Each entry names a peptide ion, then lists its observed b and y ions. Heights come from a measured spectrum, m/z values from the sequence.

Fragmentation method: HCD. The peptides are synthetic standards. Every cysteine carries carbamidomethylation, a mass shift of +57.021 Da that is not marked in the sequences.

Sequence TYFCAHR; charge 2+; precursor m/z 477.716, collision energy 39
175.119|100 <y1>
265.118|17 <b2>
272.126|11 <y4++>
312.178|38 <y2>
345.661|8 <y5++>
383.215|20 <y3>
412.187|9 <b3>
543.246|39 <y4>
690.314|53 <y5>

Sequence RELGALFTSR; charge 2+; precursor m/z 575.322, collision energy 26
175.119|86 <y1>
286.151|18 <b2>
527.294|16 <b5>
640.378|68 <b6>
751.410|16 <y7>
787.446|66 <b7>
864.494|53 <y8>
888.494|40 <b8>
975.526|85 <b9>
993.536|100 <y9>

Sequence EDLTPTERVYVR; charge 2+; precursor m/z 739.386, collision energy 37
175.119|63 <y1>
245.077|70 <b2>
274.187|4 <y2>
358.161|16 <b3>
411.235|2 <y6++>
437.251|9 <y3>
459.209|4 <b4>
461.759|1 <y7++>
510.285|36 <y8++>
536.319|12 <y4>
560.809|10 <y9++>
617.351|100 <y10++>
674.865|15 <y11++>
692.420|3 <y5>
922.510|1 <y7>
942.453|3 <b8>
1019.563|15 <y8>
1041.521|3 <b9>
1120.611|2 <y9>
1204.584|5 <b10>
1303.653|5 <b11>

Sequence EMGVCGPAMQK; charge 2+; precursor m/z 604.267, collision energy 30
147.113|12 <y1>
261.090|10 <b2>
275.171|13 <y2>
287.655|1 <y5++>
318.112|16 <b3>
396.181|17 <y7++>
406.212|12 <y3>
417.180|3 <b4>
445.715|1 <y8++>
477.249|3 <y4>
574.302|20 <y5>
631.323|63 <y6>
791.354|100 <y7>
890.422|8 <y8>
947.444|53 <y9>
1078.484|1 <y10>

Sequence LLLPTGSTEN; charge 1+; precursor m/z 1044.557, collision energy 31
133.061|1 <y1>
227.175|24 <b2>
262.103|4 <y2>
340.259|5 <b3>
363.151|5 <y3>
437.312|1 <b4>
450.183|2 <y4>
507.205|5 <y5>
538.360|1 <b5>
595.381|2 <b6>
608.252|7 <y6>
682.413|2 <b7>
705.305|100 <y7>
818.389|18 <y8>
912.504|1 <b9>

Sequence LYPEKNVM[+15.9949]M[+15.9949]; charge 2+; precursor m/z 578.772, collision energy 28
166.053|6 <y1>
277.155|9 <b2>
313.089|4 <y2>
374.207|1 <b3>
412.157|1 <y3>
440.699|100 <y7++>
522.230|4 <y8++>
526.200|2 <y4>
654.295|6 <y5>
783.338|6 <y6>
880.390|41 <y7>
1043.454|1 <y8>

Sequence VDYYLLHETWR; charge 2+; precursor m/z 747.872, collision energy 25
175.119|9 <y1>
215.103|7 <b2>
361.198|3 <y2>
364.677|5 <y5++>
378.166|24 <b3>
421.219|2 <y6++>
462.246|12 <y3>
477.761|9 <y7++>
541.229|14 <b4>
559.293|18 <y8++>
591.289|26 <y4>
640.825|100 <y9++>
654.313|16 <b5>
698.338|26 <y10++>
728.347|77 <y5>
767.397|9 <b6>
841.432|61 <y6>
904.456|9 <b7>
954.516|38 <y7>
1033.499|11 <b8>
1117.579|17 <y8>
1134.547|2 <b9>
1280.642|6 <y9>

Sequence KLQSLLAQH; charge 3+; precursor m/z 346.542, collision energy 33
156.077|100 <y1>
178.090|1 <y3++>
185.626|1 <b3++>
234.632|2 <y4++>
242.186|6 <b2>
284.135|5 <y2>
355.172|26 <y3>
370.245|7 <b3>
457.277|17 <b4>
468.257|13 <y4>
570.361|6 <b5>
581.341|1 <y5>
683.445|1 <b6>

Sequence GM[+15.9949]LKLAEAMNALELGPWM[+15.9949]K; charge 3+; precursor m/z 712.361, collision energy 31
147.113|60 <y1>
205.064|16 <b2>
294.148|30 <y2>
318.148|10 <b3>
415.726|11 <b8++>
538.267|56 <b10++>
573.786|87 <b11++>
577.280|70 <y4>
630.364|14 <b6>
634.302|100 <y5>
688.839|14 <y12++>
747.386|78 <y6>
759.407|29 <b7>
830.444|59 <b8>
876.428|57 <y7>
961.485|47 <b9>
989.512|39 <y8>
1060.550|15 <y9>
1075.527|12 <b10>
1146.565|23 <b11>